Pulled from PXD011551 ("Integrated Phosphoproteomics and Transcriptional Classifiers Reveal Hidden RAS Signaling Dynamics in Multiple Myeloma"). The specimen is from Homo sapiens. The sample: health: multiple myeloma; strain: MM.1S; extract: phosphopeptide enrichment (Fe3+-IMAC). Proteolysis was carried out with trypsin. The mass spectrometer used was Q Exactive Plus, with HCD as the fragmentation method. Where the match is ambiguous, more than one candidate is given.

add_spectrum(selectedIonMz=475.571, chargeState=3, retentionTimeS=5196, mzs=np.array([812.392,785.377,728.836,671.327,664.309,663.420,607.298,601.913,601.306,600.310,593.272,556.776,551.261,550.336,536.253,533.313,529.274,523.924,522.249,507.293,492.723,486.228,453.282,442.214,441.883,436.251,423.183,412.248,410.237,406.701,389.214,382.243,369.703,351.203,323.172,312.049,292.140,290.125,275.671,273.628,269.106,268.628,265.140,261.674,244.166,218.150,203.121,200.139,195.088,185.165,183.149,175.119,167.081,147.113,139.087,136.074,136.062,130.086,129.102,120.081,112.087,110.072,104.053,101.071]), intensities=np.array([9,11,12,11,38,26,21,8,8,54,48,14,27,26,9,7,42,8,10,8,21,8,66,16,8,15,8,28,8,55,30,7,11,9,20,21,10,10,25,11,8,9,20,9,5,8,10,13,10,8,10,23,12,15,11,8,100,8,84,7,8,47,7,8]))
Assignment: AKLS(+79.97)APLAGM(+15.99)GNAK (99%)
Calculated monoisotopic mass: 1423.6895 Da | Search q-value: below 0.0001 | Species: Homo sapiens
Assignments: imm(M) = 104.053; y1-H2O = 129.102; y1-NH3 = 130.086; y1 = 147.113; b2 = 200.139; y2 = 218.150; y5^2 = 268.628; b6-H3PO4^2 = 275.671; b4-H3PO4 = 382.243; y4 = 389.214; b5-H3PO4 = 453.282; y6-CH4SO = 529.274; y5 = 536.253; b6-H3PO4 = 550.336; b5 = 551.261; y6 = 593.272; y7-CH4SO = 600.310; b7-H3PO4 = 663.420; y7 = 664.309